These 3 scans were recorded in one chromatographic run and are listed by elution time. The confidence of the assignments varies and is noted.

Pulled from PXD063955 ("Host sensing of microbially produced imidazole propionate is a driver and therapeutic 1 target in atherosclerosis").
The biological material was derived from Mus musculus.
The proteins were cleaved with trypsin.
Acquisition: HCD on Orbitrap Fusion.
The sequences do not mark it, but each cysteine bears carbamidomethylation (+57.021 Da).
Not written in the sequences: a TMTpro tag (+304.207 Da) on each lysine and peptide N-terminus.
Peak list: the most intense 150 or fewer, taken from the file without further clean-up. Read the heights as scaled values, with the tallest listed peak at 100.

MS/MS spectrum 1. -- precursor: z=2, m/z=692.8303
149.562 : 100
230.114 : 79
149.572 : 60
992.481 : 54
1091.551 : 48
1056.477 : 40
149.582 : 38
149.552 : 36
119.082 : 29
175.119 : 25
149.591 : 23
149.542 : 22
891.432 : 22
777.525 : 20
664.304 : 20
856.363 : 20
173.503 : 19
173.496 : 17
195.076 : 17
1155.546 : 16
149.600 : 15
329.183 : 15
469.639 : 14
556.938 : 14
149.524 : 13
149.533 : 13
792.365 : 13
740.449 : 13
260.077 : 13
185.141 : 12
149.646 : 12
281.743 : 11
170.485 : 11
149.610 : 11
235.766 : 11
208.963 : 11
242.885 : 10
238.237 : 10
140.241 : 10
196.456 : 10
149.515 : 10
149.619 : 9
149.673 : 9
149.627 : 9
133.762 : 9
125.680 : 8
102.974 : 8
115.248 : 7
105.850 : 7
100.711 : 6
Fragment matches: no assignments
Proposed sequence: no peptide assigned

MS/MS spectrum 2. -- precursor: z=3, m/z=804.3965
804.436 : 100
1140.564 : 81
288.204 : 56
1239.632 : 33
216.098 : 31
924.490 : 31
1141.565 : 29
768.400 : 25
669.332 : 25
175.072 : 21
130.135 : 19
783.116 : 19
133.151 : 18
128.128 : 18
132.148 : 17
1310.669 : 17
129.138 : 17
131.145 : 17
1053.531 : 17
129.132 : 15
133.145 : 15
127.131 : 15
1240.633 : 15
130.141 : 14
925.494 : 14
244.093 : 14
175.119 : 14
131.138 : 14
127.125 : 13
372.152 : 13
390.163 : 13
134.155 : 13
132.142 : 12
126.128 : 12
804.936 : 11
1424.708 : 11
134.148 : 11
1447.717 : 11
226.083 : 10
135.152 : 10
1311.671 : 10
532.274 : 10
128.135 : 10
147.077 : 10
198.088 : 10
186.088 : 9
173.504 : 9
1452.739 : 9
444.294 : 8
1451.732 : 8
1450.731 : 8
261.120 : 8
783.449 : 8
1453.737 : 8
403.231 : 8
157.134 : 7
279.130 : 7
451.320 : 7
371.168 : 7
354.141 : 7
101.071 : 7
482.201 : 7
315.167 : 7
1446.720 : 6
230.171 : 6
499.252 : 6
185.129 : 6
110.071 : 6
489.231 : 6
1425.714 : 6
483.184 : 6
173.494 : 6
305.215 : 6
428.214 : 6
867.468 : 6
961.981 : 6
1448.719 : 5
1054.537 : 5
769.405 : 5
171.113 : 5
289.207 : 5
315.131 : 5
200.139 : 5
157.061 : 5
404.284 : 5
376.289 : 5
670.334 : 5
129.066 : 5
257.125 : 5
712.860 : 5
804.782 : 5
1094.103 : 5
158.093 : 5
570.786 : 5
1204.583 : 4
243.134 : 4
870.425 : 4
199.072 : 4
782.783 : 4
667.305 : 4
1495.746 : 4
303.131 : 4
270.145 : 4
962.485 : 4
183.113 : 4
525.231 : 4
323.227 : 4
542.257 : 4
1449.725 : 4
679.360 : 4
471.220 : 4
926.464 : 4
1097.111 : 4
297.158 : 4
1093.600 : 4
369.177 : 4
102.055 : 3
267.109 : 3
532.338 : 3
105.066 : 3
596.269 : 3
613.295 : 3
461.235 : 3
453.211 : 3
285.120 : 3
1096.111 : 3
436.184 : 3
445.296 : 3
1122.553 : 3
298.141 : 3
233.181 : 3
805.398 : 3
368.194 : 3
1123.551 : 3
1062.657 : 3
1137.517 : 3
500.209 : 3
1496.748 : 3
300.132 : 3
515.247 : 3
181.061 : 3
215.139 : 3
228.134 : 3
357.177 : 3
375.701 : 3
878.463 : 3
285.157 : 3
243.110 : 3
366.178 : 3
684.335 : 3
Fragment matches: no assignments
Proposed sequence: no reliable match

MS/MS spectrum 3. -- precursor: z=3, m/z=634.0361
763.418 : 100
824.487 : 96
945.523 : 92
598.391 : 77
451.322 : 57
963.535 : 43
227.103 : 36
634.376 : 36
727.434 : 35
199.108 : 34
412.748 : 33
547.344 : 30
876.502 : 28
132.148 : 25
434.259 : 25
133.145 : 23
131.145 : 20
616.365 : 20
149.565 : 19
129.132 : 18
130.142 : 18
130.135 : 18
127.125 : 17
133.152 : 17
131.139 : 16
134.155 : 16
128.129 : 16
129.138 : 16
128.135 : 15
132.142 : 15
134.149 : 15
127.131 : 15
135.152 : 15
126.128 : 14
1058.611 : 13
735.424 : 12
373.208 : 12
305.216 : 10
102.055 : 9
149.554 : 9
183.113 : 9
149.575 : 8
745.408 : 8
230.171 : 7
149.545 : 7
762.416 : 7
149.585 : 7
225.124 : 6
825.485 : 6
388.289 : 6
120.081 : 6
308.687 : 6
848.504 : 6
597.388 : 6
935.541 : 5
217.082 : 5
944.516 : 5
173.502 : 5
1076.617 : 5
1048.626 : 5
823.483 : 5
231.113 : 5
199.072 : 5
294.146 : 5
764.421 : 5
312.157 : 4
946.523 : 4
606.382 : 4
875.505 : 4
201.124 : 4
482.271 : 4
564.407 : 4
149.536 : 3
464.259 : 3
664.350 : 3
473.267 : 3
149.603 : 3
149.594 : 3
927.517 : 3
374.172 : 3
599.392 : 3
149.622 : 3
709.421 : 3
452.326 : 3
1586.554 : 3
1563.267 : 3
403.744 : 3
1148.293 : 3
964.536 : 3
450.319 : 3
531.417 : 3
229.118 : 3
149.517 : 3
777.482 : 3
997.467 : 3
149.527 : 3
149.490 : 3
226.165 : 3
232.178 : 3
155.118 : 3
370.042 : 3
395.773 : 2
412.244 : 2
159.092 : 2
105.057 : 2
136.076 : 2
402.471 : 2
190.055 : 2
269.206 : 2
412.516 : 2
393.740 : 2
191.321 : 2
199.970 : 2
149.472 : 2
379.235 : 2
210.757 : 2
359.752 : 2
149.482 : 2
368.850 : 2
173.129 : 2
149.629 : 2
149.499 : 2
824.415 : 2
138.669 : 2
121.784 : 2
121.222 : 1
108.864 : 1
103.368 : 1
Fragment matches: no assignments
Proposed sequence: unidentified